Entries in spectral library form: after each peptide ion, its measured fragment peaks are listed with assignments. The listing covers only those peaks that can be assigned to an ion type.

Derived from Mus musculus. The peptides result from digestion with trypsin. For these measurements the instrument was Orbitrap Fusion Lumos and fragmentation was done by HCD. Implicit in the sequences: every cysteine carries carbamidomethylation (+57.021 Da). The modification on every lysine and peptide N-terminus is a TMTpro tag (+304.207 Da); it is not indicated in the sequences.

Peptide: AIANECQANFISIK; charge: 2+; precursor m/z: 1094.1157
305.21 27 whole tag
348.26 37 a1
376.25 100 b1
451.32 94 y1
461.34 14 a2
489.34 65 b2
560.37 50 b3
564.40 26 y2
651.43 59 y3
674.42 26 b4
764.52 24 y4
803.46 40 b5
911.59 14 y5
1025.63 21 y6
1091.54 21 b7
1162.58 17 b8
1276.62 19 b9
1277.62 20 b9 iso1
ID confidence: 90%

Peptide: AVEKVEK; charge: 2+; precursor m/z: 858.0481
305.21 54 whole tag
376.25 67 b1
451.32 100 y1
475.32 61 b2
556.37 47 y4²⁺
580.36 77 y2
670.43 47 y6²⁺
1036.67 96 b4
1135.74 59 b5
1240.77 61 y5
1339.84 66 y6
ID confidence: 99%

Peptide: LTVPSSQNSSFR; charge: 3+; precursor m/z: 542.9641
101.07 2 Q immonium
120.08 8 F immonium
157.10 15 int(PS-CO)
167.08 6 int(PS-H2O)
175.12 15 y1
185.09 14 int(PS)
198.09 3 int(SQ-H2O)
216.10 2 int(SQ)
243.11 4 int(QN)
305.16 3 y2-NH3
305.21 15 whole tag
322.19 5 y2
390.30 7 a1
400.18 3 int(PSSQ)
404.19 3 y7-H2O²⁺
409.22 8 y3
418.30 35 b1
491.35 5 a2
496.25 14 y4
501.34 41 b2-H2O
505.24 14 y9²⁺
519.35 100 b2
590.42 18 a3
592.28 3 y5-H2O
593.27 6 y5-NH3
600.41 22 b3-H2O
610.30 28 y5
618.42 61 b3
721.33 6 y6-NH3
738.35 13 y6
825.38 34 y7
894.41 6 y8-H2O
895.40 9 y8-NH3
912.42 52 y8
991.46 12 y9-H2O
1009.47 40 y9
ID confidence: 99%

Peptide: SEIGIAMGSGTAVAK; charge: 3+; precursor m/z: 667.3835
104.05 10 M immonium
143.12 4 int(IG-CO)
145.06 3 int(GS)
171.11 3 int(IG)
173.09 3 int(TA)
175.09 3 int(AM-CO)
189.07 2 int(MG)
203.09 4 int(AM)
228.10 5 int(SGT-H2O)
242.15 1 int(GIA)
246.11 2 int(SGT)
258.09 2 int(MGS-H2O)
260.11 5 int(AMG)
276.10 2 int(MGS)
303.13 2 int(GSGT)
305.21 5 whole tag
388.75 2 y5-NH3²⁺
392.25 4 b1
451.32 54 y1
493.29 1 a2
521.29 14 b2
522.36 100 y2
606.38 3 a3
621.43 53 y3
634.37 16 b3
673.38 3 b4-H2O
691.40 80 b4
692.46 20 y4
776.49 10 y5-NH3
786.47 2 b5-H2O
793.51 6 y5
804.48 59 b5
832.52 3 y6-H2O
847.52 2 a6
850.53 7 y6
857.51 3 b6-H2O
875.52 85 b6
919.55 2 y7-H2O
937.57 2 y7
976.58 5 y8-H2O
978.56 2 a7
994.59 5 y8
1006.56 21 b7
1063.58 9 b8
1107.62 2 y9-H2O
1132.60 2 b9-H2O
1150.61 4 b9
1207.64 2 b10
ID confidence: 99%